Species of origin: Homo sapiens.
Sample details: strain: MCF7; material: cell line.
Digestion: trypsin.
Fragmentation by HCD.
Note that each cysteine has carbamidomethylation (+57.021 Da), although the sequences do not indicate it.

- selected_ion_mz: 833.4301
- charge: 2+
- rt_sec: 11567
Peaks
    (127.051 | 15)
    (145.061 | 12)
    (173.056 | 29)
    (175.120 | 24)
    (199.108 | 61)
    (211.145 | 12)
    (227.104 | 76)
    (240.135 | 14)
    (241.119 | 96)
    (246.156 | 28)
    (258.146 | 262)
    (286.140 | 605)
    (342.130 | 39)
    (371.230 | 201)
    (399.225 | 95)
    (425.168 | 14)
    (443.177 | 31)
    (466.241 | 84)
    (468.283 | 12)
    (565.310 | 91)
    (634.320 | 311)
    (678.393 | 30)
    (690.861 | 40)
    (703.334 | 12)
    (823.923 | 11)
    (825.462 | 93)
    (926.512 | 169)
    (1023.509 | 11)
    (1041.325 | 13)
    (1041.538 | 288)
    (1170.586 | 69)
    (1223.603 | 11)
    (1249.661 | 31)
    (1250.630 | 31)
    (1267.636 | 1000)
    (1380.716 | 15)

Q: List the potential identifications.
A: DGLLPEN[Deamidated]TFIVGYAR, very high

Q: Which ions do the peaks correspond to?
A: 175.120 y1, 246.156 y2, 466.241 y4, 565.310 y5, 678.393 y6, 825.462 y7, 926.512 y8, 1041.538 y9, 1170.586 y10, 1267.636 y11, 634.320 y11^2, 1380.716 y12, 690.861 y12^2, 173.056 b2, 286.140 b3, 399.225 b4, 145.061 a2, 258.146 a3, 371.230 a4, 199.108 internal-PE-28, 211.145 internal-LP, 227.104 internal-PE, 342.130 internal-PEN[Deamidated], 443.177 internal-PEN[Deamidated]T, 703.334 internal-PEN[Deamidated]TFI

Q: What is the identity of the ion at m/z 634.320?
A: The signal at m/z 634.320 is annotated y11^2: the last 11 residues (PENTFIVGYAR), charge 2+.

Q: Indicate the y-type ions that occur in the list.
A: y1, y2, y4, y5, y6, y7, y8, y9, y10, y11 and y12.

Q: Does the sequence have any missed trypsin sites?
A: None present.